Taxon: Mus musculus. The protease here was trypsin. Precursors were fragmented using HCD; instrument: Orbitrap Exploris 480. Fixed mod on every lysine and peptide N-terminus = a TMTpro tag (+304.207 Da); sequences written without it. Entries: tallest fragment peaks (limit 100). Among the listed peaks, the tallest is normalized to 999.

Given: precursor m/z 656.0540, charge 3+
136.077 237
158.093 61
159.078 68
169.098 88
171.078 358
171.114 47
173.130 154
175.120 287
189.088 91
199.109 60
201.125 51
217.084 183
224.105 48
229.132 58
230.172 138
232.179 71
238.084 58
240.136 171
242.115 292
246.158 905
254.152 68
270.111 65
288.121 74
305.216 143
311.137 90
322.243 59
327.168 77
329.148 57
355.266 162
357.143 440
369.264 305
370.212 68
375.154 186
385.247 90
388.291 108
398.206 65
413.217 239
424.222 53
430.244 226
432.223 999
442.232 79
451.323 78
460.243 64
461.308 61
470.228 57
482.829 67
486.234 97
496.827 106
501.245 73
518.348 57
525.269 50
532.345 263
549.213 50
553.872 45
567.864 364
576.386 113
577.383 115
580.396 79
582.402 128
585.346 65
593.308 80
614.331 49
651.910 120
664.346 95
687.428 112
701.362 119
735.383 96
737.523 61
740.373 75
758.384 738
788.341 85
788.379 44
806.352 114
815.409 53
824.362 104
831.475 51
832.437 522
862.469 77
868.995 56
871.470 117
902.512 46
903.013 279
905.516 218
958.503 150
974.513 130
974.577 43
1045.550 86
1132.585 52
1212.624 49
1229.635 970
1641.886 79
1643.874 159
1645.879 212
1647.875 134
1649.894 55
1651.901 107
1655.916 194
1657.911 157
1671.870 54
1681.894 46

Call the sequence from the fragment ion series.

The 3+ precursor at m/z 656.0540 corresponds to a neutral mass of 1965.140 Da.

y series, C-terminal residue first, counted from water plus a proton (19.018):
y1 175.120: +156.102 = R
y 430.244: +255.124 = an unassigned stretch
y 593.308: +163.064 = Y
y 664.346: +71.038 = A
y 735.383: +71.037 = A
y 832.437: +97.054 = P
y 974.513: +142.076 = tentatively A + A
y 1045.550: +71.037 = A
y 1132.585: +87.035 = S
y 1229.635: +97.050 = P
Last y ion to MH+: 736.51 = K(+304.21) with the terminal +304.21

Result: KPSA<gap 142.076>PAAY<gap 255.124>R, incomplete where a mass is shown.

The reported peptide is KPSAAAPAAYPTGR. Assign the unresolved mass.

142.076 Da is AA, whose residues add up to 142.074.
255.124 Da is PTG, whose residues add up to 255.122.
Whole peptide: calculated 1965.129 Da, measured 1965.140.

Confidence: high
Assignments: y13 (1229.635); y8 (832.437); b6++ (567.864); b1++ (369.264); y1 (175.120); b5++ (532.345); y4-NH3 (413.217); imm(Y) (136.077); y4 (430.244); int(AAP) (240.136); intact tag (305.216); y10 (974.513); b8++ (651.910); b9++ (687.428); b4++ (496.827); y7 (735.383); y6 (664.346); y11 (1045.550); y5 (593.308); int(PSAA) (327.168); int(PSAAA) (398.206); b3++ (461.308); y1-NH3 (158.093); b1 (737.523); y8-NH3 (815.409); y12 (1132.585)